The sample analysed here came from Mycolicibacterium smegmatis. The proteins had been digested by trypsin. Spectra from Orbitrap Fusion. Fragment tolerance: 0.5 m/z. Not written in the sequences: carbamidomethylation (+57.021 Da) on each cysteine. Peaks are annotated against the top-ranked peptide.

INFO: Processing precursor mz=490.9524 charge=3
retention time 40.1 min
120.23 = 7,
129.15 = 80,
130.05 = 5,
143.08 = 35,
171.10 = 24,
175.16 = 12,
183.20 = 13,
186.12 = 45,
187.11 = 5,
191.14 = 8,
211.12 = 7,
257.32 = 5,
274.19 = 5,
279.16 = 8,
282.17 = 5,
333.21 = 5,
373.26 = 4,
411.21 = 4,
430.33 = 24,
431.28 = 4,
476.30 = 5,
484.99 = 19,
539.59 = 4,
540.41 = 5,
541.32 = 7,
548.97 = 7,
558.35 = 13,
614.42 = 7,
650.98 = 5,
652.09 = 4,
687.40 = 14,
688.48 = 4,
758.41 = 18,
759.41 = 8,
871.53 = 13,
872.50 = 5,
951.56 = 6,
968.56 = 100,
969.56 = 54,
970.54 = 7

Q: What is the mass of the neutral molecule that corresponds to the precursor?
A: With 1.00728 as the proton mass, (m/z − 1.00728) × 3 = 1469.835 Da.

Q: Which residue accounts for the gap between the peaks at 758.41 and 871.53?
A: For a gap of 113.12, the match is leucine or isoleucine (L/I), with residue mass 113.08.

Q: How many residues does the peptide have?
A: Peptide length = 14 residues.

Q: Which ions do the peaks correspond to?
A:
968.56  y9
969.56  y9 isotope
143.08  a2
430.33  y4
171.10  b2
758.41  y7
687.40  y6
558.35  y5
871.53  y8
175.16  y1
759.41  y7 isotope
120.23  F immonium
548.97  y10 2+
951.56  y9-NH3
650.98  y12 2+
872.50  y8 isotope
274.19  y2
688.48  y6 isotope
373.26  y3
431.28  y4 isotope

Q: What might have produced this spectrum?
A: VAFGKPLAEQGVVR, 0.99